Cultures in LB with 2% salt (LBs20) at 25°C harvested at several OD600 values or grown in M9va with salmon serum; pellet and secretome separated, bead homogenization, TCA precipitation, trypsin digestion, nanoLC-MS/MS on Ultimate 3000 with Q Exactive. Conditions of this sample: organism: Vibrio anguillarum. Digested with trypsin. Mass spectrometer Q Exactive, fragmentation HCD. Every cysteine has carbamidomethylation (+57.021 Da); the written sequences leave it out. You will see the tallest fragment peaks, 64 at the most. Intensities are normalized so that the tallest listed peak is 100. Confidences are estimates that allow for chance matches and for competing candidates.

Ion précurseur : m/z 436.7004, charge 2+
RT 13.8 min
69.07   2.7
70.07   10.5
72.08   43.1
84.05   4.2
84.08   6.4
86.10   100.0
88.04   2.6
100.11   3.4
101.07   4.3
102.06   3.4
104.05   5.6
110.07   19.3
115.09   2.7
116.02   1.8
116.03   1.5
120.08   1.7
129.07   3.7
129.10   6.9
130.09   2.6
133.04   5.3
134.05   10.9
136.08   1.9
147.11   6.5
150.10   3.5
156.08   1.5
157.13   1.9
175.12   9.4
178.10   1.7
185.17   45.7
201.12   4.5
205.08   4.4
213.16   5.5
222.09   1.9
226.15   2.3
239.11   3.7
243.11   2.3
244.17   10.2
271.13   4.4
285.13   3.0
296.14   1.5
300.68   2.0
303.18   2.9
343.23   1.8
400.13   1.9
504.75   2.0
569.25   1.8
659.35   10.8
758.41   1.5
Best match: THGICVAD
Probability correct: 0.55
Lower-ranked matches: none in contention
Annotation: 72.08 [imm V], 86.10 [imm L/I], 88.04 [imm D], 110.07 [imm H], 116.03 [y1-H2O], 133.04 [imm C(cam)], 134.05 [y1], 205.08 [y2], 239.11 [b2], 285.13 [b5 2+], 296.14 [b3], 569.25 [b5]